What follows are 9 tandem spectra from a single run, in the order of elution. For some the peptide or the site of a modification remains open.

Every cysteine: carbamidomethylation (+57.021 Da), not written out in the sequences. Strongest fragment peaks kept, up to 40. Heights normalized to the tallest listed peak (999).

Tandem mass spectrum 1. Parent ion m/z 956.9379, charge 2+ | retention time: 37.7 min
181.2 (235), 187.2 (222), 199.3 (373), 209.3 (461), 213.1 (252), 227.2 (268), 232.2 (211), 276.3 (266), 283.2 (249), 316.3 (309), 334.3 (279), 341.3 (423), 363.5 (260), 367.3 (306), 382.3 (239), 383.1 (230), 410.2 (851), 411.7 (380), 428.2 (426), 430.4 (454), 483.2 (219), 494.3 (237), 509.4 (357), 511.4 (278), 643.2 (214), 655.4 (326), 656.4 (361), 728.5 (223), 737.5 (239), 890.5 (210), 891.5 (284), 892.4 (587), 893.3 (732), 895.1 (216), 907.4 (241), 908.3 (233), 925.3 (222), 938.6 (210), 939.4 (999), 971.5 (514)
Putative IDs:
#1 [Acetyl]-ALNSVEASQPHQDAM[Oxidation]EK (prob. 0.90)
Fragment annotation:
199.3 → a(2)+
209.3 → b(2)-H2O+
227.2 → b(2)+
276.3 → y(2)+
341.3 → b(3)+
410.2 → b(4)-H2O+
428.2 → b(4)+
494.3 → y(4)+
509.4 → b(5)-H2O+
656.4 → b(6)+
737.5 → y(6)+
891.5 → y(16)-H2O++
971.5 → y(8)+

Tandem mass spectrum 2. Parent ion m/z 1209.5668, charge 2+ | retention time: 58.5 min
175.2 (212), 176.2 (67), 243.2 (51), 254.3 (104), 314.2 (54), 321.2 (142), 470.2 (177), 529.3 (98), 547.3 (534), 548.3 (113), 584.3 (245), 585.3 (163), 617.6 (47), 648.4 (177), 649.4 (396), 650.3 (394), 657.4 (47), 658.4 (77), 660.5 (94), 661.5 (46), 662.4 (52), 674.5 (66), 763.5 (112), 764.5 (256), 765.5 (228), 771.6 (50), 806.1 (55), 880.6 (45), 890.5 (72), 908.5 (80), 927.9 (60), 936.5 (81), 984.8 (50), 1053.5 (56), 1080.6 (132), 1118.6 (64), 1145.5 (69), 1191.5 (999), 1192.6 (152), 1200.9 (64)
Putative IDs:
#1 RPTN[Deamidated]DWHGSLSLYTNQPESSK (prob. 0.95)
Fragment annotation:
254.3 → b(2)+
321.2 → y(3)+
470.2 → b(4)+
529.3 → y(5)-H2O+
547.3 → y(5)+
548.3 → y(5)+ iso1
585.3 → b(5)+
657.4 → y(6)-H2O+
658.4 → y(6)-NH3+
908.5 → b(7)+
936.5 → b(16)++
1053.5 → y(9)+

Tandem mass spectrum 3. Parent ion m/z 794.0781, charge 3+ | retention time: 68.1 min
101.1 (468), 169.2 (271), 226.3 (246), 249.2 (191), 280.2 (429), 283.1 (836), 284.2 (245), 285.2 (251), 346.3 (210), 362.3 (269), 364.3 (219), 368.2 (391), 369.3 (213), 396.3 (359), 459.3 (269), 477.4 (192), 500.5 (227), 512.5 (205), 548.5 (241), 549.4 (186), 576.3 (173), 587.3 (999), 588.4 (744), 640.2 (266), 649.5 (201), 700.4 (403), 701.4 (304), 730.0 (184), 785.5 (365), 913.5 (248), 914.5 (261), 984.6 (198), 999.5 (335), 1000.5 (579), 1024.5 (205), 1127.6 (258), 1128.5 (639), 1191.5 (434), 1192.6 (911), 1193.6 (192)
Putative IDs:
#1 SQ[Deamidated]TVHFQGNPVTVANVIPQAGSK (prob. 0.65)
#2 SQTVHFQGN[Deamidated]PVTVANVIPQAGSK (prob. 0.15)
#3 SQTVHFQ[Deamidated]GNPVTVANVIPQAGSK (prob. 0.05)
Same sequence; the site is what is uncertain.
Fragment annotation, assuming the first:
362.3 → y(4)+
587.3 → y(6)+
649.5 → b(12)++
700.4 → y(7)+
913.5 → y(9)+
914.5 → y(18)++
984.6 → y(10)+
1000.5 → b(9)+

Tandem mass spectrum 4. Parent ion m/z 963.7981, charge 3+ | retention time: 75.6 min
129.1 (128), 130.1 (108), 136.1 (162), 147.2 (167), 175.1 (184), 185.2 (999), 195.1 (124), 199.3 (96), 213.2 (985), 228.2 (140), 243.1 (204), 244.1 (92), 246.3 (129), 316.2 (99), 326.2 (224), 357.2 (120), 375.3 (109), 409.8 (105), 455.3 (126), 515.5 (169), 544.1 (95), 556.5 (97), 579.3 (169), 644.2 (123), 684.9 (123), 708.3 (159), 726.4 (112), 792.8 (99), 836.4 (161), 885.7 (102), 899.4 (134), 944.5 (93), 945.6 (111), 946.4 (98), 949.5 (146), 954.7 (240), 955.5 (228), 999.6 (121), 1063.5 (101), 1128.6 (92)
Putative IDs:
#1 [Acetyl]-AVIESENSAERDQLLENLQEGM[Oxidation]EVK (prob. 0.90)
Fragment annotation:
129.1 → y(1)-H2O+
147.2 → y(1)+
185.2 → a(2)+
195.1 → b(2)-H2O+
213.2 → b(2)+
228.2 → y(2)-H2O+ or b(4)++
246.3 → y(2)+
326.2 → b(3)+
357.2 → y(3)-H2O+
375.3 → y(3)+
455.3 → b(4)+
579.3 → y(5)+
708.3 → y(6)+
792.8 → b(14)++
836.4 → y(7)+
949.5 → y(8)+
1063.5 → y(9)+

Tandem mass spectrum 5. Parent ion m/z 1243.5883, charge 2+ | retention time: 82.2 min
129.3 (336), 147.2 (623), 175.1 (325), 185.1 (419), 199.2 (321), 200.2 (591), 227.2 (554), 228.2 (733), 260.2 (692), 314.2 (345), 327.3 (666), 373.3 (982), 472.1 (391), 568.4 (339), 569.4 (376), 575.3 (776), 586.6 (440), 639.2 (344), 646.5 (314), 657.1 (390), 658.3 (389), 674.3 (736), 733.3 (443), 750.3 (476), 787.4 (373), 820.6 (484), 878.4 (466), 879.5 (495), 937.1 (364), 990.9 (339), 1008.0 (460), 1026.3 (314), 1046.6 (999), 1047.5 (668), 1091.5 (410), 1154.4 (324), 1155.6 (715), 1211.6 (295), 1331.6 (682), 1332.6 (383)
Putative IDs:
#1 NIVDGNHQ[Deamidated]M[Oxidation]EPGMPESFNVLLK (prob. 0.75)
#2 NIVDGN[Deamidated]HQM[Oxidation]EPGMPESFNVLLK (prob. 0.20)
Same sequence; the site is what is uncertain.
Fragment annotation, assuming the first:
147.2 → y(1)+
200.2 → a(2)+
228.2 → b(2)+
260.2 → y(2)+
327.3 → b(3)+
373.3 → y(3)+
568.4 → y(5)-H2O+
586.6 → y(5)+
733.3 → y(6)+ or b(7)-NH3+
750.3 → b(7)+
820.6 → y(7)+
879.5 → b(8)+
1026.3 → b(9)+
1046.6 → y(9)+
1047.5 → y(9)+ iso1
1155.6 → b(10)+
1331.6 → y(12)+
1332.6 → y(12)+ iso1

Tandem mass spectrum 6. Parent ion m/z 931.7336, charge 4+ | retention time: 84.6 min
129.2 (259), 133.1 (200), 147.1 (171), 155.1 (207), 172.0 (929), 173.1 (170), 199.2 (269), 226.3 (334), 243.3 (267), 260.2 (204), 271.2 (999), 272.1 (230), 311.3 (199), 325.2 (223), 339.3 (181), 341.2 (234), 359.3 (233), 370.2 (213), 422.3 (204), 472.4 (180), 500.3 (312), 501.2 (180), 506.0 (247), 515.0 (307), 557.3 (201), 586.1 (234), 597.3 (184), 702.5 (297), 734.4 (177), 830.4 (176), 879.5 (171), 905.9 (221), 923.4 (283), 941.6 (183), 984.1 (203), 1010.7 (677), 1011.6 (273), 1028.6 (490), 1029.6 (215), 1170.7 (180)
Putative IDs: no reliable match

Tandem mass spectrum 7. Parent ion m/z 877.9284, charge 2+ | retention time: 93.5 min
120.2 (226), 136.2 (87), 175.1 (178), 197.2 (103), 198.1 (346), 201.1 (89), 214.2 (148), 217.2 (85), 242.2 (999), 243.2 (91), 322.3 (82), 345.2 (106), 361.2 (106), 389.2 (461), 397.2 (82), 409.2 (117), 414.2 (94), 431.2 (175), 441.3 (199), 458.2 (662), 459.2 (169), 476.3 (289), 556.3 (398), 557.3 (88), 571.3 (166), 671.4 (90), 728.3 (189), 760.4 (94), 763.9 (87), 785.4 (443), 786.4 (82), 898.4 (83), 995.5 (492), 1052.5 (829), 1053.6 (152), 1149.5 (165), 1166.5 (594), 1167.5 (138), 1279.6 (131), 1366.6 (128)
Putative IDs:
#1 [Delta:H(2)C(2)]-TNFSLNGPLGGDFSFR (prob. 0.85)
Fragment annotation:
120.2 → imm. F
175.1 → y(1)+
214.2 → a(2)+
242.2 → b(2)+
322.3 → y(2)+
361.2 → a(3)+
389.2 → b(3)+
409.2 → y(3)+
458.2 → b(4)-H2O+
476.3 → b(4)+
556.3 → y(4)+
557.3 → y(4)+ iso1
571.3 → b(5)-H2O+
671.4 → y(5)+
728.3 → y(6)+
760.4 → b(7)+
785.4 → y(7)+
786.4 → y(7)+ iso1
898.4 → y(8)+
995.5 → y(9)+
1052.5 → y(10)+
1053.6 → y(10)+ iso1
1149.5 → y(11)-NH3+
1166.5 → y(11)+
1167.5 → y(11)+ iso1
1279.6 → y(12)+
1366.6 → y(13)+

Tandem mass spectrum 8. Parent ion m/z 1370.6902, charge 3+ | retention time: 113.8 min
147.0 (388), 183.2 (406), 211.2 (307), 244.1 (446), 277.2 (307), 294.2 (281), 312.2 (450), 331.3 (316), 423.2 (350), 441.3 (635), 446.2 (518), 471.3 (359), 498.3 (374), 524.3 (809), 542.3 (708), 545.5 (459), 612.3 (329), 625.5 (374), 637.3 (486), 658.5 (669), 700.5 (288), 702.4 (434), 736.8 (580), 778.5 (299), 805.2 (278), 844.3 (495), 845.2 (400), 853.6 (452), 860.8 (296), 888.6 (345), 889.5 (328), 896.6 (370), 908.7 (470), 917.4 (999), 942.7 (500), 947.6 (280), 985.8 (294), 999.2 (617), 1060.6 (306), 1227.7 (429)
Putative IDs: none found

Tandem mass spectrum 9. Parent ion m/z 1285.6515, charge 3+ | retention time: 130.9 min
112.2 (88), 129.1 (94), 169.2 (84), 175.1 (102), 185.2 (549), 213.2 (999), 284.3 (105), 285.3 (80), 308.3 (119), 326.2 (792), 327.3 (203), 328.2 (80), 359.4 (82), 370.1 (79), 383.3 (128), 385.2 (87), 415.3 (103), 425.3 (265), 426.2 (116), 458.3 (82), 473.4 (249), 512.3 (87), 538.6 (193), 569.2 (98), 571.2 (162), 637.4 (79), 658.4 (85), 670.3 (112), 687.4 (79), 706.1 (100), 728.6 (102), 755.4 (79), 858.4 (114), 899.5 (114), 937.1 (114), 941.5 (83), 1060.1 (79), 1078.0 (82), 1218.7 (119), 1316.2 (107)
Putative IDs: unidentified

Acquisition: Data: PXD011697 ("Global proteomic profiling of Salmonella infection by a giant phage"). Sample conditions: organism: Salmonella enterica serovar Typhimurium; material: cells; medium: M9CA medium with glucose. Protease: trypsin. Source instrument: Orbitrap Fusion Lumos. Fragment masses are of low resolution, good to about 0.5 m/z.